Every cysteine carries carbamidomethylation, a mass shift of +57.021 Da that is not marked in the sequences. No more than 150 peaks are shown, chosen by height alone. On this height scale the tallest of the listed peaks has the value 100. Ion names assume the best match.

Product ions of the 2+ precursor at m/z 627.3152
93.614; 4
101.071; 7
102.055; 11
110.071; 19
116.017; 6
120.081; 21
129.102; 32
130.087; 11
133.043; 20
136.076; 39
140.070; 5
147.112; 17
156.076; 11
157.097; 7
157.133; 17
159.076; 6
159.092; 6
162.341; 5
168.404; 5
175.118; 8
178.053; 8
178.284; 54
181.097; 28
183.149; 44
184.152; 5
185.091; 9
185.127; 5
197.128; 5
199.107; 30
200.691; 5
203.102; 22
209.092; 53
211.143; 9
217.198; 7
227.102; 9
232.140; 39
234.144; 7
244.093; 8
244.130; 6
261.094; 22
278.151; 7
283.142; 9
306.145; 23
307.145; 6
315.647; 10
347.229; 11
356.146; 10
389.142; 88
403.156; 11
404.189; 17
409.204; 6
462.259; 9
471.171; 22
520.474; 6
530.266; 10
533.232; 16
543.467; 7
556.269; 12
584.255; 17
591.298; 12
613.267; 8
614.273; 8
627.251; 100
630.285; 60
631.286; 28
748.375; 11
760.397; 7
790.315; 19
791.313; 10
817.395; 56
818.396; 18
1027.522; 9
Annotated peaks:
a1	102.055
y1-H2O	129.102
y1-NH3	130.087
y1	147.112
a2	199.107
b2-H2O	209.092
b2	227.102
y2	234.144
b3-H2O	306.145
y3	347.229
internal PEE	356.146
y7++	409.204
y4	462.259
internal PEED	471.171
internal PEEDL	584.255
y5	591.298
y7	817.395
y7 iso1	818.396
y9	1027.522
Match: EPPLPEEDLSK
Assignment confidence: 99%
Modified residues: none
Chemical formula: C55H88N12O21
Precursor mass error: -2.3 ppm
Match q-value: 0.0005
Protein match: Eukaryotic translation initiation factor 3 subunit H (EIF3H, O15372)
Protein positions: 293-303
Taxon: Homo sapiens
Specificity: one end was not made by the enzyme

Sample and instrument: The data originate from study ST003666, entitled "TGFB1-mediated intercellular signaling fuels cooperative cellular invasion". Material from Homo sapiens was analysed. Recorded for this sample: material: conditioned medium; strain: leader subpopulation. Digested with trypsin. Note that the data were acquired on Thermo Orbitrap Fusion Lumos Tribrid with HCD fragmentation.